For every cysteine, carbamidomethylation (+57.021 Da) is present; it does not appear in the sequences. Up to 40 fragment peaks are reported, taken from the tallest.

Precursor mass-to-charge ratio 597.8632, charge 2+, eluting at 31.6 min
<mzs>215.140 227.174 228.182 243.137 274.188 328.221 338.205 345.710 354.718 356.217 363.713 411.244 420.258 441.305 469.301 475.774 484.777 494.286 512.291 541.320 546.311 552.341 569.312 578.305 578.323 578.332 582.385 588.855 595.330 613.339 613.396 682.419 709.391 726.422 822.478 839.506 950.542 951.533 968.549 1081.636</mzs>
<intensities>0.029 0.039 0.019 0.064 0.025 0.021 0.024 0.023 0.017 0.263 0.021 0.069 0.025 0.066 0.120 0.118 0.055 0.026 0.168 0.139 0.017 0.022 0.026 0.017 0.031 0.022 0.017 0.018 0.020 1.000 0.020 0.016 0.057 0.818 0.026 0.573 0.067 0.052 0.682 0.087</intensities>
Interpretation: LLELITTHVR [99%]
Modified residues: none
Elemental formula: C54H95N15O15
Precursor mass error: -1.1 ppm
Explained intensity: 93%
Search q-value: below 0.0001
Order taken from the database: V9-R10
Peak assignments:
215.140	int(IT)
227.174	b2
274.188	y2
328.221	a3
338.205	b3-H2O
356.217	b3
363.713	y6^2+
411.244	y3
420.258	y7^2+
441.305	a4
469.301	b4
475.774	y8-H2O^2+
484.777	y8^2+
494.286	y4-H2O
512.291	y4
541.320	y9^2+
582.385	b5
588.855	prec-H2O^2+
595.330	y5-H2O
613.339	y5
709.391	y6-NH3
726.422	y6
822.478	y7-NH3
839.506	y7
950.542	y8-H2O
968.549	y8
1081.636	y9

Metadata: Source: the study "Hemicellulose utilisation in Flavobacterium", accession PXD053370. Species sampled: Flavobacterium sp. F52. Conditions of this sample: strain: DSM2064 (UW101); material: whole cells; medium: minimal A medium with glucose. Digested with trypsin. Spectra were acquired on Orbitrap Fusion.